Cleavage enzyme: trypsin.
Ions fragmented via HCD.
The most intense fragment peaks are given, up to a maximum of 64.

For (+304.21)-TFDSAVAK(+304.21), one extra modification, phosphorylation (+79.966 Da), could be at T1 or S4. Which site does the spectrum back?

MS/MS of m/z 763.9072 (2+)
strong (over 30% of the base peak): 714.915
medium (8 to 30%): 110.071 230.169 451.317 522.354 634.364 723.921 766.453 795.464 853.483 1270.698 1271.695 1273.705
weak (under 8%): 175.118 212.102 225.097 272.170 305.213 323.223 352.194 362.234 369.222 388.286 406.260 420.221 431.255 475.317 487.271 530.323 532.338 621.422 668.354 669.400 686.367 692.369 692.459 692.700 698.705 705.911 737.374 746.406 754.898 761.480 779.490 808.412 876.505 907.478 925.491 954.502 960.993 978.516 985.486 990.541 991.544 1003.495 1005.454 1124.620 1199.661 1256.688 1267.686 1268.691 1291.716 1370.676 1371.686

Position of the modification: S4. Written out: (+304.21)-TFDS(+79.97)AVAK(+304.21). Agreement with b1 at 406.260 and b3 at 668.354 is found for S4 but not for T1.

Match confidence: very high
What each peak is: whole tag (305.213), b1 (406.260), y1 (451.317), y2 (522.354), y3 (621.422), b3 (668.354), y4 (692.459), precursor-H3PO4 2+ (714.915), b4-H3PO4 (737.374), precursor-H2O 2+ (754.898), y5-H3PO4 (761.480), b5-H3PO4 (808.412), y6-H3PO4 (876.505), b6-H3PO4 (907.478), b7-H3PO4 (978.516), b6 (1005.454)